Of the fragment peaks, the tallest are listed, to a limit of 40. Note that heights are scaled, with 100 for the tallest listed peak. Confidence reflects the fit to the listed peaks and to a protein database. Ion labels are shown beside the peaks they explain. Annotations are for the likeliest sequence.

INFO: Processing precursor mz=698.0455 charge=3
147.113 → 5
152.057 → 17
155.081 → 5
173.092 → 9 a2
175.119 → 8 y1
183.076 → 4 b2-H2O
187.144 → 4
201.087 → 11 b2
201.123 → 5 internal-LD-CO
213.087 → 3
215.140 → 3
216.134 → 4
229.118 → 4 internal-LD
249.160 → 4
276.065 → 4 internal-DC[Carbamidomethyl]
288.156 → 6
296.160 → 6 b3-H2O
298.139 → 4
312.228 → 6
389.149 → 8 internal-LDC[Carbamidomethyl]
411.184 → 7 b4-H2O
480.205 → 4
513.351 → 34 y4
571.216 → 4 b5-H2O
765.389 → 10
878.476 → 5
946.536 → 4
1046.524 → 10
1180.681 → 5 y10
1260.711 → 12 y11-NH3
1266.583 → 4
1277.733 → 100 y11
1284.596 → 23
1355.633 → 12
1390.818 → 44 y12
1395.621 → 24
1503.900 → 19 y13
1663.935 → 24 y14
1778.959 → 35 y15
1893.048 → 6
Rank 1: EALDC[Carbamidomethyl]ILPPTRPTDKPLR (confident)
Modified residues: carbamidomethylation on C5 | Chemical formula: C91H154N26O28S | Precursor error: +0.0 ppm | Bond coverage: 9 of 17 | Protein: Elongation factor 1-alpha 1 (Eef1a1, P10126) | Position in protein: 230-247 | Organism: Mus musculus | Observed mass: 2091.115 Da | Peptide ends: one end was not made by the enzyme

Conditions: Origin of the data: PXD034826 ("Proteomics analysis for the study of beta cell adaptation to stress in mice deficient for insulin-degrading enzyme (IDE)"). Sample species: Mus musculus. Conditions of this sample: strain: NOD; material: pancreatic islets. For digestion, trypsin was used. MS instrument: timsTOF. Processing: isotope clusters collapsed and converted to charge 1; other peaks left as measured.